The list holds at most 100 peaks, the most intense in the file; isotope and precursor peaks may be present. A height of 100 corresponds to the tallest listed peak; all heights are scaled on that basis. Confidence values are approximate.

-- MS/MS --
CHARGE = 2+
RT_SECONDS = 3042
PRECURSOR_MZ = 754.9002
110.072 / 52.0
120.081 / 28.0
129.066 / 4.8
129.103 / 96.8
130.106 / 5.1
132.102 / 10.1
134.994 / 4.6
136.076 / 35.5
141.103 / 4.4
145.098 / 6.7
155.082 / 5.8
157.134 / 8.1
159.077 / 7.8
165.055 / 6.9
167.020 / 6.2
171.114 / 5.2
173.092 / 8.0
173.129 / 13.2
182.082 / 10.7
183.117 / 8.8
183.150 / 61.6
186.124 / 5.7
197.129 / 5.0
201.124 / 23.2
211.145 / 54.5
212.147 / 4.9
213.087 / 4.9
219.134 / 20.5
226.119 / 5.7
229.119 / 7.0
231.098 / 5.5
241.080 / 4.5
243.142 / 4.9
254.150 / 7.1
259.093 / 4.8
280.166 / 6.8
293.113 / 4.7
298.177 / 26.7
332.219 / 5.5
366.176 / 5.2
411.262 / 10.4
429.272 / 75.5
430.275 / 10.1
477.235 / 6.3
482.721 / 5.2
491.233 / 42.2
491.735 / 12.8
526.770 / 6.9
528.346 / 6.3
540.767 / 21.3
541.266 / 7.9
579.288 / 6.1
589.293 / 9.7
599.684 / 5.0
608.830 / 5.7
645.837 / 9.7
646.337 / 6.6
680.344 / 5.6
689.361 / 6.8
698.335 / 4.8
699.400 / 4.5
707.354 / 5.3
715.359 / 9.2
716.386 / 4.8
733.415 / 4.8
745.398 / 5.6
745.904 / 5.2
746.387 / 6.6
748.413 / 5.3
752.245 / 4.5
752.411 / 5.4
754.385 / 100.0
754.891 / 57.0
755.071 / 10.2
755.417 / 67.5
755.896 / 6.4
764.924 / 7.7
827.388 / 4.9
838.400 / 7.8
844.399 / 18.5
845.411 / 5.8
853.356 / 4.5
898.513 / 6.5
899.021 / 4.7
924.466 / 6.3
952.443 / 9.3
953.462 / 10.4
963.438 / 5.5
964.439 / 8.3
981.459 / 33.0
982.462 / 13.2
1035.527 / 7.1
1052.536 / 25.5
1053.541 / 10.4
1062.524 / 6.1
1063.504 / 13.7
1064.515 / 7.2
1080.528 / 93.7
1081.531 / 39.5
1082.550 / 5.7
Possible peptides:
- KNMQNVEHVPLSL	99%
Molecular formula: C65H109N19O20S
Calculated monoisotopic mass: 1507.7817 Da
Precursor error: +2.7 ppm
Explained intensity: 53%
Organism: Homo sapiens
Neutral mass: 1507.786 Da
Order taken from the database: K1-V6
Annotated peaks: 1080.528 (b9), 429.272 (y4), 183.150 (internal PL-CO), 211.145 (internal PL), 110.072 (imm H), 491.233 (b8++), 1081.531 (b9 M+1), 981.459 (b8), 298.177 (internal PLS), 1052.536 (a9), 201.124 (y2-H2O), 540.767 (b9++), 219.134 (y2), 844.399 (b7), 1063.504 (b9-NH3), 982.462 (b8 M+1), 491.735 (b8++ M+1), 411.262 (y4-H2O), 1053.541 (a9 M+1), 953.462 (a8), 430.275 (y4 M+1), 132.102 (y1), 589.293 (b10++), 645.837 (b11++), 715.359 (b6), 964.439 (b8-NH3), 541.266 (b9++ M+1), 1064.515 (b9-NH3 M+1), 229.119 (internal VE), 280.166 (internal PLS-H2O), 746.387 (precursor-NH3++), 646.337 (b11++ M+1), 528.346 (y5), 1062.524 (b9-H2O), 226.119 (b2-NH3), 680.344 (b12-H2O++), 332.219 (y3), 366.176 (internal VEH), 482.721 (b8-NH3++), 197.129 (internal VP), 212.147 (internal PL M+1), 698.335 (b6-NH3)

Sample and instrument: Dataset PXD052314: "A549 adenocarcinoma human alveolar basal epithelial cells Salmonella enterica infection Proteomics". Species in the dataset: Escherichia coli and Homo sapiens. Conditions of this sample: strain: A549; material: cells. There was no protease digestion in this experiment. Instrument: Orbitrap Exploris 480, HCD.